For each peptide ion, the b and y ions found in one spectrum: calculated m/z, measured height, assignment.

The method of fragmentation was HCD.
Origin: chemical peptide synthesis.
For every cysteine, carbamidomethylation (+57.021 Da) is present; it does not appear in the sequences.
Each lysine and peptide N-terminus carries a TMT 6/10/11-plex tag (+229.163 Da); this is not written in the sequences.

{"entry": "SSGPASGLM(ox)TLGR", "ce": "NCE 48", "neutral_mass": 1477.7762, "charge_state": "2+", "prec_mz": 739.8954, "mz_values": [175.119, 232.140, 317.202, 345.224, 404.234, 446.272, 461.256, 558.308, 629.346, 716.378, 773.399, 886.483], "intensity_values": [100, 20, 64, 87, 44, 30, 85, 13, 49, 37, 97, 24], "annotation": ["y1", "y2", "b1", "y3", "b2", "y4", "b3", "b4", "b5", "b6", "b7", "b8"]}

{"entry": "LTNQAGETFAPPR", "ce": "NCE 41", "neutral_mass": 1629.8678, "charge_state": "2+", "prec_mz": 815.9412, "mz_values": [175.119, 272.172, 343.254, 369.224, 440.262, 444.302, 558.345, 587.330, 686.403, 688.378, 757.441, 814.462, 817.420, 874.442, 943.505, 945.479, 1044.552, 1073.537, 1187.580, 1191.621, 1262.658, 1288.628], "intensity_values": [57, 22, 83, 100, 29, 33, 29, 11, 36, 27, 22, 14, 2, 11, 22, 13, 19, 6, 8, 6, 5, 13], "annotation": ["y1", "y2", "b1", "y3", "y4", "b2", "b3", "y5", "b4", "y6", "b5", "b6", "y7", "y8", "b7", "y9", "b8", "y10", "y11", "b9", "b10", "y12"]}

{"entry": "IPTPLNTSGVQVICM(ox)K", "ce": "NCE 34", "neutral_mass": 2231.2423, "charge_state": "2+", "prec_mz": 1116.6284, "mz_values": [343.254, 376.276, 440.307, 541.355, 683.342, 751.492, 796.426, 846.455, 865.534, 895.494, 896.979, 945.505, 966.582, 1023.553, 1053.614, 1110.636, 1179.643, 1209.704, 1266.675, 1337.763, 1367.722, 1436.831, 1481.765, 1549.915, 1691.902, 1890.003], "intensity_values": [100, 10, 5, 23, 12, 4, 11, 12, 5, 4, 1, 12, 4, 9, 3, 2, 7, 4, 5, 5, 5, 3, 3, 3, 4, 4], "annotation": ["b1", "y1", "b2", "b3", "y3", "b5", "y4", "y13++", "b6", "y5", "y14++", "y15++", "b7", "y6", "b8", "b9", "y8", "b10", "y9", "b11", "y10", "b12", "y11", "b13", "y13", "y15"]}

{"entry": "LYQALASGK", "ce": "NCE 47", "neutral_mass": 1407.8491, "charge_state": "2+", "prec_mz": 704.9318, "mz_values": [343.254, 376.276, 433.297, 506.318, 520.329, 591.366, 634.376, 704.450, 705.413, 775.488, 818.497, 889.534, 1066.609], "intensity_values": [100, 15, 21, 46, 30, 21, 53, 11, 34, 9, 10, 4, 2], "annotation": ["b1", "y1", "y2", "b2", "y3", "y4", "b3", "y5", "b4", "y6", "b5", "b6", "y8"]}

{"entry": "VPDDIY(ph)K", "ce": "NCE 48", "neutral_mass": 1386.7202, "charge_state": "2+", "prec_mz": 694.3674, "mz_values": [329.239, 376.276, 426.291, 541.318, 619.305, 656.345, 732.389, 769.429, 847.416, 962.443, 1059.496], "intensity_values": [100, 52, 3, 18, 30, 33, 19, 4, 11, 4, 12], "annotation": ["b1", "y1", "b2", "b3", "y2", "b4", "y3", "b5", "y4", "y5", "y6"]}

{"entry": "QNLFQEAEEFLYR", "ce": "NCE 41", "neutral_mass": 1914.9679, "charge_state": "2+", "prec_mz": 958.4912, "mz_values": [175.119, 338.182, 358.229, 451.266, 472.272, 585.356, 598.335, 727.377, 732.424, 856.420, 860.483, 927.457, 989.525, 1056.500, 1060.562, 1184.558, 1189.605, 1318.648, 1331.627, 1444.711, 1558.754], "intensity_values": [90, 17, 80, 9, 100, 77, 43, 29, 59, 9, 38, 31, 41, 12, 17, 13, 15, 15, 20, 13, 12], "annotation": ["y1", "y2", "b1", "y3", "b2", "b3", "y4", "y5", "b4", "y6", "b5", "y7", "b6", "y8", "b7", "y9", "b8", "b9", "y10", "y11", "y12"]}

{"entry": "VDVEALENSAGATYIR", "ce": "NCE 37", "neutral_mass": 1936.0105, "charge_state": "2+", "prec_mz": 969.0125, "mz_values": [175.119, 288.203, 329.239, 444.266, 451.266, 543.334, 552.314, 623.351, 672.377, 680.373, 743.414, 751.410, 838.442, 856.498, 952.485, 985.540, 1081.527, 1099.583, 1186.615, 1194.611, 1257.652, 1265.648, 1314.674, 1385.711, 1394.691, 1486.759, 1493.759, 1608.786], "intensity_values": [33, 4, 28, 100, 6, 20, 4, 3, 45, 8, 43, 9, 10, 27, 25, 22, 19, 9, 6, 15, 4, 29, 6, 5, 20, 2, 33, 22], "annotation": ["y1", "y2", "b1", "b2", "y3", "b3", "y4", "y5", "b4", "y6", "b5", "y7", "y8", "b6", "y9", "b7", "y10", "b8", "b9", "y11", "b10", "y12", "b11", "b12", "y13", "b13", "y14", "y15"]}

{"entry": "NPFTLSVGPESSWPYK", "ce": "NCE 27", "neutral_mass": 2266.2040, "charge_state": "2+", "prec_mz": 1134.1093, "mz_values": [344.213, 376.276, 441.266, 588.334, 636.392, 689.382, 802.466, 822.471, 889.498, 909.503, 962.506, 988.567, 996.535, 1045.588, 1125.578, 1222.631, 1271.683, 1279.652, 1378.720, 1445.747, 1465.752, 1578.837, 1631.827], "intensity_values": [57, 25, 4, 15, 100, 20, 39, 15, 28, 9, 23, 46, 13, 22, 51, 14, 7, 48, 11, 4, 23, 5, 8], "annotation": ["b1", "y1", "b2", "b3", "y3", "b4", "b5", "y4", "b6", "y5", "y15++", "b7", "y6", "b8", "y7", "y8", "b10", "y9", "y10", "b12", "y11", "y12", "b13"]}

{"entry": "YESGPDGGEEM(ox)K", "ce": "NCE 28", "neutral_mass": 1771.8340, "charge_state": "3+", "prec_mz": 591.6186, "mz_values": [262.159, 326.681, 376.276, 391.202, 419.713, 448.223, 505.737, 522.276, 523.311, 554.263, 582.774, 609.308, 626.290, 652.354, 666.330, 781.396, 838.418, 878.409, 895.439, 935.431, 992.452, 1010.466, 1121.495], "intensity_values": [2, 9, 27, 2, 9, 6, 3, 50, 31, 100, 39, 27, 17, 39, 61, 11, 22, 9, 9, 8, 5, 9, 3], "annotation": ["y2++", "y3++", "y1", "y4++", "y5++", "y6++", "y7++", "b2", "y2", "y8++", "y9++", "b3", "y10++", "y3", "b4", "y4", "y5", "b6", "y6", "b7", "b8", "y7", "b9"]}

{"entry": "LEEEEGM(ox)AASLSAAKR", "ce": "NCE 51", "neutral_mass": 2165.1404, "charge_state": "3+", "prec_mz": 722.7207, "mz_values": [175.119, 337.729, 343.254, 437.787, 472.297, 481.303, 532.377, 552.340, 601.339, 603.414, 674.451, 730.382, 761.483, 859.425, 874.567, 916.446, 961.599, 1032.636, 1103.673], "intensity_values": [54, 9, 59, 6, 68, 8, 5, 6, 89, 7, 8, 99, 20, 40, 10, 100, 15, 13, 10], "annotation": ["y1", "y4++", "b1", "y6++", "b2", "y7++", "y2", "y9++", "b3", "y3", "y4", "b4", "y5", "b5", "y6", "b6", "y7", "y8", "y9"]}

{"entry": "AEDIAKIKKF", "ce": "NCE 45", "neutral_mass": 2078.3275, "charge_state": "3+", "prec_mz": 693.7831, "mz_values": [301.207, 430.250, 497.347, 523.344, 543.832, 545.277, 658.361, 675.976, 711.494, 729.398, 768.036, 779.003, 825.550, 880.602, 890.071, 993.686, 1086.656, 1199.740], "intensity_values": [32, 24, 3, 17, 8, 100, 19, 2, 4, 17, 7, 2, 3, 14, 5, 7, 14, 4], "annotation": ["b1", "b2", "y4++", "y2", "b6++", "b3", "b4", "y5++", "y6++", "b5", "y7++", "b8++", "y8++", "y3", "y9++", "y4", "b6", "b7"]}